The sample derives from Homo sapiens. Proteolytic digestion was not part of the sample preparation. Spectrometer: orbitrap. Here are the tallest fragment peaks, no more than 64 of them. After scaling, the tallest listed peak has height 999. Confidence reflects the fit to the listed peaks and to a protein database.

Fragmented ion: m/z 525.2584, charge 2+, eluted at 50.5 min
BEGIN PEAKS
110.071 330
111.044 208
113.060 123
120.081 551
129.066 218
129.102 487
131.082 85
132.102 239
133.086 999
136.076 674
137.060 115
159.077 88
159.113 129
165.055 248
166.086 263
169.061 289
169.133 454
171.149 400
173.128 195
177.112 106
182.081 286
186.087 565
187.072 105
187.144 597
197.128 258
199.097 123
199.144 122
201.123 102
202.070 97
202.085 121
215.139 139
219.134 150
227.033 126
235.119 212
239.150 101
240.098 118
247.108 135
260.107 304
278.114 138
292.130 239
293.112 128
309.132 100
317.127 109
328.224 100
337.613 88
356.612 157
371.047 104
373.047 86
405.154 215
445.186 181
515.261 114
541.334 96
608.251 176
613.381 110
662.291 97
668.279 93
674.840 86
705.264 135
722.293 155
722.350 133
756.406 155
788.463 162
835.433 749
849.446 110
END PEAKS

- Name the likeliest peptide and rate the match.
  {"GQMQYNPVL": "very high"}

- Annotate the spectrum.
  132.102 is y1; 136.076 is immonium Y; 169.061 is b2-NH3; 186.087 is b2; 317.127 is b3; 328.224 is y3; 445.186 is b4; 608.251 is b5; 705.264 is b6-NH3; 722.293 is b6